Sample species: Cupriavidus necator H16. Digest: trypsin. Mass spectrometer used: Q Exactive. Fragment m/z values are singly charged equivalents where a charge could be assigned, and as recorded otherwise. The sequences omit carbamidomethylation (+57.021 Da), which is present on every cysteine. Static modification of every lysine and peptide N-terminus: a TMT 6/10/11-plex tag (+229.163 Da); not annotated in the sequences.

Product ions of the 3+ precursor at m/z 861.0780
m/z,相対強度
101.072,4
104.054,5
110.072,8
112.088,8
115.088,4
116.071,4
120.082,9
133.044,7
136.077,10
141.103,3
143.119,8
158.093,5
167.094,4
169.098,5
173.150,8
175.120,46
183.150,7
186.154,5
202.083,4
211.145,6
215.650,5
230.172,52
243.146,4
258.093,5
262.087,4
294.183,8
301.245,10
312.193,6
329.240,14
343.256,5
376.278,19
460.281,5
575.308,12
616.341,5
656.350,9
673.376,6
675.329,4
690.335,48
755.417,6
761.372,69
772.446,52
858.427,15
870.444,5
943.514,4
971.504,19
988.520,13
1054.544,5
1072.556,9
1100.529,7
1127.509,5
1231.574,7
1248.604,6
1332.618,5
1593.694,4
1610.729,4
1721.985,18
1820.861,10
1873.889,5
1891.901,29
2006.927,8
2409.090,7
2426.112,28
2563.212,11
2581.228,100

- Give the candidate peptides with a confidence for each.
  VMDDAPLTCTMETDVNEVRR
Reliability: high, 99%

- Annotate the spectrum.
  104.05 -> immonium M, 112.09 -> immonium R-NH3, 133.04 -> immonium C(cam), 141.10 -> internal-AP-CO, 158.09 -> y1-NH3, 169.10 -> internal-AP, 175.12 -> y1, 183.15 -> internal-PL-CO, 211.15 -> internal-PL, 215.65 -> y3++, 230.17 -> whole tag, 262.09 -> internal-TC, 294.18 -> internal-PLT-H2O, 301.25 -> a1, 312.19 -> internal-PLT, 329.24 -> b1, 460.28 -> b2, 575.31 -> b3, 656.35 -> y5-NH3, 673.38 -> y5, 675.33 -> y11++, 690.34 -> b4, 755.42 -> y6-NH3, 761.37 -> b5, 772.45 -> y6, 858.43 -> b6, 870.44 -> y7-NH3, 943.51 -> a7, 971.50 -> b7, 988.52 -> y8, 1054.54 -> b8-H2O, 1072.56 -> b8, 1100.53 -> y9-NH3, 1231.57 -> y10-NH3, 1248.60 -> y10, 1332.62 -> y11-NH3, 1610.73 -> y13, 1820.86 -> y15, 1873.89 -> y16-H2O, 1891.90 -> y16, 2006.93 -> y17, 2581.23 -> precursor